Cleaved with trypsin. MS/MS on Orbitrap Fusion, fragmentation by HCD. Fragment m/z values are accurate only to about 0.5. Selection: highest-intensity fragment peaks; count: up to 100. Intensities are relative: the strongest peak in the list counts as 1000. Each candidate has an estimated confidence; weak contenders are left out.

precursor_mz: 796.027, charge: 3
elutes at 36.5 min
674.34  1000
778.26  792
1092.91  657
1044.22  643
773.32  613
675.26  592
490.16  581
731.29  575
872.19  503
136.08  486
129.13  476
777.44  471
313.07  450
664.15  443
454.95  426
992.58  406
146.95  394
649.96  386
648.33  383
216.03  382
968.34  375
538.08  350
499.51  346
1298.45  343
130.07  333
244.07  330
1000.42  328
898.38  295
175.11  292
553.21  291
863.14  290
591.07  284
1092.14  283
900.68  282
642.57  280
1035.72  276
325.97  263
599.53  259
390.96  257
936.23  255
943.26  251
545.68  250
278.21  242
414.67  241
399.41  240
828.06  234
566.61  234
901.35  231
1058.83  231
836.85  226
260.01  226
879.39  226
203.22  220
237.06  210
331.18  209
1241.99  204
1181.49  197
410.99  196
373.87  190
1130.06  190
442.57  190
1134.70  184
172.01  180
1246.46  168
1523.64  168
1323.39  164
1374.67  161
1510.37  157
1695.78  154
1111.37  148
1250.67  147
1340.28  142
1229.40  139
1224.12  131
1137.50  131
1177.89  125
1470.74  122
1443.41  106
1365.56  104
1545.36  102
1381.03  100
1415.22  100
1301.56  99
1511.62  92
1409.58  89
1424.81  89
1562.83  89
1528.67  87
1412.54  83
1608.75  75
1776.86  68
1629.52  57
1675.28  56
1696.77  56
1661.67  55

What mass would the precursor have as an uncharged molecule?
2385.059 Da, where the mass equals 3 times (m/z − 1.00728).

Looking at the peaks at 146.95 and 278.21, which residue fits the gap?
The residue mass of methionine (M) is 131.04, which matches the gap of 131.26.

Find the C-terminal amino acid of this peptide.
Lysine, symbol K.

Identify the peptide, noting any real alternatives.
1. MAPSQNPHPQTTQMYPSPDMK (0.99)

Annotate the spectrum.
y6 674.34, y19++ 1092.91, y18++ 1044.22, y4 490.16, imm Y 136.08, y1-H2O 129.13, y1 146.95, y11++ 649.96, y8 968.34, y11 1298.45, y17++ 1000.42, a2 175.11, b8 863.14, y10++ 599.53, y16++ 936.23, b9-NH3 943.26, y2 278.21, y2-H2O 260.01, y15++ 879.39, y13 1523.64, b20-H2O++ 1111.37, y12-NH3 1409.58

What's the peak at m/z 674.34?
m/z 674.34 is y6: the last 6 residues (PSPDMK), charge 1+.

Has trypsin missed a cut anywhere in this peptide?
None were missed.